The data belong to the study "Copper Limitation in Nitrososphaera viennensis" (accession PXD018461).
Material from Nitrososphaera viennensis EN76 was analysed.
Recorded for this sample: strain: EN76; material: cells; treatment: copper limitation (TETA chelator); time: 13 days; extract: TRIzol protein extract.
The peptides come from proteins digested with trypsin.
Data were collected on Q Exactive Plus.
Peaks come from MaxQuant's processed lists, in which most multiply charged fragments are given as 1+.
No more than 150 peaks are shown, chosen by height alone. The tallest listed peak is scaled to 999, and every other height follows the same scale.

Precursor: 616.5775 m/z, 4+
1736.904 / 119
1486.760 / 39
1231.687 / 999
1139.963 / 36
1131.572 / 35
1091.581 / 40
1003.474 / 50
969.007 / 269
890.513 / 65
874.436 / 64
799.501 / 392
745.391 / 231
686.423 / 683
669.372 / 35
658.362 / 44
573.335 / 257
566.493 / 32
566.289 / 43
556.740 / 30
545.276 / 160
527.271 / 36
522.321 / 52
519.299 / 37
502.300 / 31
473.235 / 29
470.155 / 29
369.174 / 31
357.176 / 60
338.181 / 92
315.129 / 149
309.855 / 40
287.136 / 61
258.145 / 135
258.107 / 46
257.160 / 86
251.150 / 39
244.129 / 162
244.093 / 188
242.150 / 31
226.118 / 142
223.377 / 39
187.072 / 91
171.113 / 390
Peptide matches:
1. LGADAVSLHINIGAKEEPEMLQK | almost certain, 99%
Mods: none; Molecular formula: C107H179N29O35S; Calculated monoisotopic mass: 2462.2839 Da; Share of listed intensity explained: 38%; From protein: 2-amino-3,7-dideoxy-D-threo-hept-6-ulosonate synthase (aroGFH, A0A060HNK9); Position in protein: 100-122; Species: Nitrososphaera viennensis; Precursor neutral mass: 2462.281 Da
Fragment annotation: 519.299 = y4, 745.391 = y6, 874.436 = y7, 1003.474 = y8, 1131.572 = y9, 566.289 = y9^2, 1486.760 = y13, 1736.904 = y15, 969.007 = y17^2, 171.113 = b2, 242.150 = b3, 357.176 = b4, 1091.581 = b11, 257.160 = y2-H2O, 258.145 = y2-NH3, 658.362 = b14-NH3^2, 244.093 = int GAD, 258.107 = int ADA, 315.129 = int GADA, 338.181 = int SLH